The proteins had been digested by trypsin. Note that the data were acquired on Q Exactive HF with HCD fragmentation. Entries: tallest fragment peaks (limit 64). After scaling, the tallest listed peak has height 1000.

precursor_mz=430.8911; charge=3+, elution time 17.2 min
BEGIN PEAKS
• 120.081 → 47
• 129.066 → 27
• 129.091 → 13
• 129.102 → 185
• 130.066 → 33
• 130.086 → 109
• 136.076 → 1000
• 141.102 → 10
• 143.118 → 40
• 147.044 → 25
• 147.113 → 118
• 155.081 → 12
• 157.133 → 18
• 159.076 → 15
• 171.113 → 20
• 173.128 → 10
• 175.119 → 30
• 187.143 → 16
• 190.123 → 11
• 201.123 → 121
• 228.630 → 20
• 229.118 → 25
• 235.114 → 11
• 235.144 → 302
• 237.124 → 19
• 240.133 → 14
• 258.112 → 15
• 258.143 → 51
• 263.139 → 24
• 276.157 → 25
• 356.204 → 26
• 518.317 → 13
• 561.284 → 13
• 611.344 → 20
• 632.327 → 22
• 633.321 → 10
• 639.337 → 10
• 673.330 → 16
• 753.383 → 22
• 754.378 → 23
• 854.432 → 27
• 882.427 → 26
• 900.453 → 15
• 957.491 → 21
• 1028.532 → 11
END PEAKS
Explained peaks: int. AG (129.07); y1-H2O (129.10); y2-NH3++ (130.07); y1-NH3 (130.09); immonium Y (136.08); int. VA-CO (143.12); y1 (147.11); int. VA (171.11); a2 (235.14); y2-H2O (258.14); b2 (263.14); y2 (276.16); int. AGAR (356.20); y5 (673.33); y8 (957.49); y9 (1028.53)
First choice: YVAGARPWNEK
Match confidence: 99%
Other contenders: none
Molecular formula: C59H87N17O16
Share of listed intensity explained: 76%
Cleavages seen: 5 of 10
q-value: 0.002
Measured neutral mass: 1289.651 Da